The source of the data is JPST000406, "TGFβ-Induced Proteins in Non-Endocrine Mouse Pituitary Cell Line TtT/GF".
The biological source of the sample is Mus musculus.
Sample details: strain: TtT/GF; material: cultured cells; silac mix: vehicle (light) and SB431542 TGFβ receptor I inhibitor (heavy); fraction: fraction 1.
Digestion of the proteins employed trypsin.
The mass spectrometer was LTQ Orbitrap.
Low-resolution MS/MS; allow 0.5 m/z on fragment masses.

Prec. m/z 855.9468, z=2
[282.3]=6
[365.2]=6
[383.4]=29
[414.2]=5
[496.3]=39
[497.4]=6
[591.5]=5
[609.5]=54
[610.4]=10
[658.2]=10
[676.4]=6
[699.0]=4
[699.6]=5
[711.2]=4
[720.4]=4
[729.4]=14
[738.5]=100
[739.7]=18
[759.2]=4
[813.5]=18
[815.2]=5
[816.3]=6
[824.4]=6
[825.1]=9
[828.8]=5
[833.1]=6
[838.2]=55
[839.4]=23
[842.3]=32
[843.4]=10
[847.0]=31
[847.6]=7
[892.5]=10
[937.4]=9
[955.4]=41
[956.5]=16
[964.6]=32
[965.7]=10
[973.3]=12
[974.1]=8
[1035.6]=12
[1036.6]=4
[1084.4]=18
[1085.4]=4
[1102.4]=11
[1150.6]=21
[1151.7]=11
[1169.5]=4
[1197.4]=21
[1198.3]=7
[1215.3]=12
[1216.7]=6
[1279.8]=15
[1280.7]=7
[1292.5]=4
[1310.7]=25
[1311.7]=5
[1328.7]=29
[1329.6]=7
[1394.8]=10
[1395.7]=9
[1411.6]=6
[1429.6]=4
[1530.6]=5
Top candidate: GTGTDEDALIEILTTR(+6)
Match probability: 99%
Lower-ranked matches: none in contention
PTMs: a heavy SILAC label on R16
Formula: C65[13C]6H121N19O29
Monoisotopic mass: 1709.8779 Da
Intensity explained: 79%
Bonds covered: 11 of 15
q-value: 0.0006
Taxon: Mus musculus
Precursor neutral mass: 1709.879 Da
Order not fixed by the main ion series: G1-T4
What each peak is: 738.5 y6, 609.5 y5, 955.4 b10-H2O, 496.3 y4, 842.3 b9-H2O, 964.6 y8, 847.0 precursor-H2O++, 383.4 y3, 1328.7 b13, 1310.7 b13-H2O, 1150.6 y10, 1197.4 b12-H2O, 739.7 y6 13C, 1084.4 b11-H2O, 956.5 b10-H2O 13C, 1279.8 y11, 729.4 b8-H2O, 1035.6 y9, 973.3 b10, 1215.3 b12, 1102.4 b11, 1151.7 y10 13C, 965.7 y8 13C, 610.4 y5 13C, 843.4 b9-H2O 13C, 1394.8 y12, 658.2 b7-H2O, 1395.7 y12 13C, 1329.6 b13 13C, 1280.7 y11 13C, 1198.3 b12-H2O 13C, 365.2 y3-H2O, 1411.6 b14-H2O, 497.4 y4 13C, 676.4 b7, 282.3 y2, 1311.7 b13-H2O 13C, 591.5 y5-H2O, 414.2 b5-H2O, 1530.6 b15, 1429.6 b14, 1036.6 y9 13C, 1085.4 b11-H2O 13C, 720.4 y6-H2O